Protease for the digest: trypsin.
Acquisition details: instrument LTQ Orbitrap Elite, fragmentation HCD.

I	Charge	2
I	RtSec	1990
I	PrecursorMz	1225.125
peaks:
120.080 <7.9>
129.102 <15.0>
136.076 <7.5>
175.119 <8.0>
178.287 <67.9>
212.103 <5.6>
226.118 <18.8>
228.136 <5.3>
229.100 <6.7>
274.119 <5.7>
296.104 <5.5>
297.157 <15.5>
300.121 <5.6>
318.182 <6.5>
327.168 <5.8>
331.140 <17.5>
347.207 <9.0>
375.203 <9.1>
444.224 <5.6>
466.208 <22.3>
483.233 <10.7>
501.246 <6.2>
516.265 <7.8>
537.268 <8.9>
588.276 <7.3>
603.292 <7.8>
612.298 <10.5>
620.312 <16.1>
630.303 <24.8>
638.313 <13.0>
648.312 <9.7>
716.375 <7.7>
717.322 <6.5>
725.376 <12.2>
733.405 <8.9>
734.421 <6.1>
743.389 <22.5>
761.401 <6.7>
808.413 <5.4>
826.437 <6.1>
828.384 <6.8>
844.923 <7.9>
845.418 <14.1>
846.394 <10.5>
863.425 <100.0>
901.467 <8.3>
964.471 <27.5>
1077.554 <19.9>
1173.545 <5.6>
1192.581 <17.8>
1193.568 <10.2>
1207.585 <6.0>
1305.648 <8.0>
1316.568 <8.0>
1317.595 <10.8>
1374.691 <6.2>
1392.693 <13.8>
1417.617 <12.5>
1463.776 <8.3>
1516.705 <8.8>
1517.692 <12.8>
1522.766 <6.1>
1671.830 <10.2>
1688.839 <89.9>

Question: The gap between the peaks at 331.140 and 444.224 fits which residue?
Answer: For a gap of 113.084, the match is leucine or isoleucine (L/I), with residue mass 113.084.

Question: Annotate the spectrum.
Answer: 537.268 = y4, 638.313 = y5 +T, 863.425 = y7 +PQ, 964.471 = y8 +T, 1077.554 = y9 +L, 1192.581 = y10 +D, 1392.693 = y12 +SI, 1688.839 = y15 +PQA, 844.923 = y15^2, 901.467 = y16^2 +L, 274.119 = b2 +SW, 331.140 = b3 +G, 444.224 = b4 +L, 501.246 = b5 +G, 648.312 = b6 +F, 761.401 = b7 +L, 129.102 = y1-H2O, 845.418 = y7-H2O, 846.394 = y7-NH3, 1374.691 = y12-H2O, 1671.830 = y15-NH3, 483.233 = b5-H2O, 630.303 = b6-H2O, 743.389 = b7-H2O, 733.405 = a7, 226.118 = int(PQ), 228.136 = int(GLG), 297.157 = int(PQA), 318.182 = int(LGF), 327.168 = int(TPQ), 375.203 = int(GLGF), 588.276 = int(PQTFN), 612.298 = int(PQASID), 717.322 = int(PQTFNE), 120.080 = imm F

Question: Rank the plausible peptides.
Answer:
1. SWGLGFLPQASIDLTPQTFNEK	0.99

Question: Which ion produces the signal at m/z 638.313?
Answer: It is y5 at m/z 638.313: the last 5 residues (TFNEK), charge 1+.

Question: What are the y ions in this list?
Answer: y4, y5, y7, y8, y9, y10, y12, y15 and y16.

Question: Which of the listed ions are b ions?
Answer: b2, b3, b4, b5, b6 and b7.